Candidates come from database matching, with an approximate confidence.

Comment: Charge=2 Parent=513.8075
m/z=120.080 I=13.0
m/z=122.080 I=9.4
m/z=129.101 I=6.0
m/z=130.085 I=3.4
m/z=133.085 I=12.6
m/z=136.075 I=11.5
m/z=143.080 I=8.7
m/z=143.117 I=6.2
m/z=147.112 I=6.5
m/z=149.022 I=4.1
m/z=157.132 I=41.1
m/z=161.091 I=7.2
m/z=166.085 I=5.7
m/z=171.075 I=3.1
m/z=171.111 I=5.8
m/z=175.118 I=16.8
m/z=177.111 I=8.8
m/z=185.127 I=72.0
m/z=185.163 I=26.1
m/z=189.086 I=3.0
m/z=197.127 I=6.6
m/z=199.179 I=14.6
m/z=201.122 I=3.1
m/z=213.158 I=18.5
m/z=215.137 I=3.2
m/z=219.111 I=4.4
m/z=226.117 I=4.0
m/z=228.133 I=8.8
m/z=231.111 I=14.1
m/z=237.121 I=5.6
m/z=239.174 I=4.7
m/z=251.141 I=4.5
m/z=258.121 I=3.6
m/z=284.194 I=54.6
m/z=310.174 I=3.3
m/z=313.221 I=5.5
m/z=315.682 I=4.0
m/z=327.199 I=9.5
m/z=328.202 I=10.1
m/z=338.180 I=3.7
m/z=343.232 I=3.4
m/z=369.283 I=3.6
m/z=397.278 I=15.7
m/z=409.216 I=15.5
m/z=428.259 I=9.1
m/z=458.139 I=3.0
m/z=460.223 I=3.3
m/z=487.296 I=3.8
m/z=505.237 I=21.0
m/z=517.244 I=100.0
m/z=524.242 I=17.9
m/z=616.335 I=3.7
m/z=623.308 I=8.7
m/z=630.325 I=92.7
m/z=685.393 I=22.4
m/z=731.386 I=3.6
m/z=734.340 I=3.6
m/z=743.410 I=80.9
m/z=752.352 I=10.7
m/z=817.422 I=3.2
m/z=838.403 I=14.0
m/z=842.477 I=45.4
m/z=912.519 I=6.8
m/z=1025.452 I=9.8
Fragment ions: int IG-CO (143.117) | a2 (157.132) | int IG (171.111) | y1 (175.118) | b2 (185.127) | int IV-CO (185.163) | int IV (213.158) | b3 (284.194) | a4 (369.283) | b4 (397.278) | y4 (460.223) | y5 (517.244) | y6 (630.325) | y7 (743.410) | y8 (842.477)
Interpretation: AIVLIGNNGR - firm, 99%
Intensity explained: 61%
Bonds covered: 6 of 9
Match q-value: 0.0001
Precursor neutral mass: 1025.600 Da
Order not shown by the fragments: A1-I2, N7-G9

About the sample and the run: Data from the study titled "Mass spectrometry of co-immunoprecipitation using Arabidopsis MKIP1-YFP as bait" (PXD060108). Organism: Arabidopsis thaliana. Sample conditions: strain: Col-0; extract: anti-YFP co-immunoprecipitate. Cleavage enzyme: trypsin. The instrument was Q Exactive. Peaks come from MaxQuant's processed lists, in which most multiply charged fragments are given as 1+.